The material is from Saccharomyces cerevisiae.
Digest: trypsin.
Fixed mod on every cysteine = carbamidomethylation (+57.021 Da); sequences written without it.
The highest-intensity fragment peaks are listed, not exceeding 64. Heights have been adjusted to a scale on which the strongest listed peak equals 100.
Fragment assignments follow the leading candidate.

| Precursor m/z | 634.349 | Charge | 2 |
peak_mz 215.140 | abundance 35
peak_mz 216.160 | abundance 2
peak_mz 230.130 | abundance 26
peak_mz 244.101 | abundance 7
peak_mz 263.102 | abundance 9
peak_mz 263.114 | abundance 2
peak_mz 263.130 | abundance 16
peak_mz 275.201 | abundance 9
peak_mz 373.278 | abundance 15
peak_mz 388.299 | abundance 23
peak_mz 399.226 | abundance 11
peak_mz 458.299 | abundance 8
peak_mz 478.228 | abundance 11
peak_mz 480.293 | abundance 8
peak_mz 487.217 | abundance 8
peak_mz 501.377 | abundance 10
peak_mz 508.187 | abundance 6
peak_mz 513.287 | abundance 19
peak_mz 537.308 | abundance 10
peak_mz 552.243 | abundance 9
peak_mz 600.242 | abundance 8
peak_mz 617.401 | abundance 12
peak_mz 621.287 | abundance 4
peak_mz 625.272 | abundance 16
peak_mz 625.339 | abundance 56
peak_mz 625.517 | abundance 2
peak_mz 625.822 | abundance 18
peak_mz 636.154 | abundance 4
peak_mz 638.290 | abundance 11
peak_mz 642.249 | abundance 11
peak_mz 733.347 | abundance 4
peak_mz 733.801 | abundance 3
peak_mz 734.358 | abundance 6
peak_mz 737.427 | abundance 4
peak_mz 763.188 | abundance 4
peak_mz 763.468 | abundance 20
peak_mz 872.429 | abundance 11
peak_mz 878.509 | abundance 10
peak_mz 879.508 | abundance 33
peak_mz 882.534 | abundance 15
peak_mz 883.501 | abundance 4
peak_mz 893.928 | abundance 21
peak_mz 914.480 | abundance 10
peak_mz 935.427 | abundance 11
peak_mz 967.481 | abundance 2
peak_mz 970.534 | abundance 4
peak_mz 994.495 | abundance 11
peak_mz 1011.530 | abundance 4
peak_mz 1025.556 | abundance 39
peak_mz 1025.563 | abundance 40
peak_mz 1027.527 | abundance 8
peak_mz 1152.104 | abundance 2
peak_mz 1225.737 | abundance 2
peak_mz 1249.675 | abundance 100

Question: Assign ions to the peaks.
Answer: y3 +IKK 388.30, y4 +L 501.38, y6 +FD 763.47, y7 +D 878.51, y8 +F 1025.56, y8^2+ 513.29, b4-18 487.22, a2 215.14, p-18^2+ 625.34

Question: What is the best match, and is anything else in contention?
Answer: EIFDFDLIKK (confidence 99%)

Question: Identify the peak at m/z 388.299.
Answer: The peak at m/z 388.299 is assigned to y3, which represents the last 3 residues (IKK), charge 1+.